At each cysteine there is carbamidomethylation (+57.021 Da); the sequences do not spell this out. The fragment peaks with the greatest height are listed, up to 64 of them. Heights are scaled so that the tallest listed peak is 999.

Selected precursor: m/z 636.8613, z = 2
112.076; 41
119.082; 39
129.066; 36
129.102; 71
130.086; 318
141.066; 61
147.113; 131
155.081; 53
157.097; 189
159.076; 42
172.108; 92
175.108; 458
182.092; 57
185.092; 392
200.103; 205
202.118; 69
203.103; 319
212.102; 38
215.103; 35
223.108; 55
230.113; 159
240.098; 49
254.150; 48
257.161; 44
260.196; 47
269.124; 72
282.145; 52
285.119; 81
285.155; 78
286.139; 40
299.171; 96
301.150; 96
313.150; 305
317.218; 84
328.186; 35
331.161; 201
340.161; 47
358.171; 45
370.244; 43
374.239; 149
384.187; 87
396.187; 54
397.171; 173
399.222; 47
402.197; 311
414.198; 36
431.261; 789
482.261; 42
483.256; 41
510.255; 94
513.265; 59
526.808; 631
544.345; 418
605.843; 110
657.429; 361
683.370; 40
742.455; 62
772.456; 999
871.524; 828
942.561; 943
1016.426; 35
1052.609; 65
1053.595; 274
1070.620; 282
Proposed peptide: TTQAVDLIGGGIK (confidence 99%)
Modifications: none | Chemical formula: C55H97N15O19 | Cleavages seen: 11 of 12 | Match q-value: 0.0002 | Source protein: Carboxypeptidase s (A0A0F7SIS4) | Position in protein: 412-424 | Taxon: Phaffia rhodozyma
Fragment matches: 147.113 y1, 260.196 y2, 317.218 y3, 374.239 y4, 431.261 y5, 544.345 y6, 657.429 y7, 772.456 y8, 871.524 y9, 942.561 y10, 1070.620 y11, 203.103 b2, 331.161 b3, 402.197 b4, 129.102 y1-H2O, 130.086 y1-NH3, 1052.609 y11-H2O, 1053.595 y11-NH3, 526.808 y11-H2O++, 185.092 b2-H2O, 313.150 b3-H2O, 384.187 b4-H2O, 483.256 b5-H2O, 175.108 a2, 172.108 internal QA-CO, 200.103 internal QA, 202.118 internal TQ-CO, 212.102 internal TQ-H2O, 215.103 internal VD, 230.113 internal TQ, 285.155 internal IGGG, 286.139 internal AVD, 299.171 internal QAV, 301.150 internal TQA, 328.186 internal VDL, 399.222 internal AVDL, 414.198 internal QAVD

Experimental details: The sample was obtained from Phaffia rhodozyma. Recorded for this sample: strain: CBS 6938; material: cells; time: 12 h culture; extract: K-ε-GG ubiquitin remnant peptide enrichment. Proteolytic enzyme: trypsin. Instrument and fragmentation method: Q Exactive HF-X, HCD.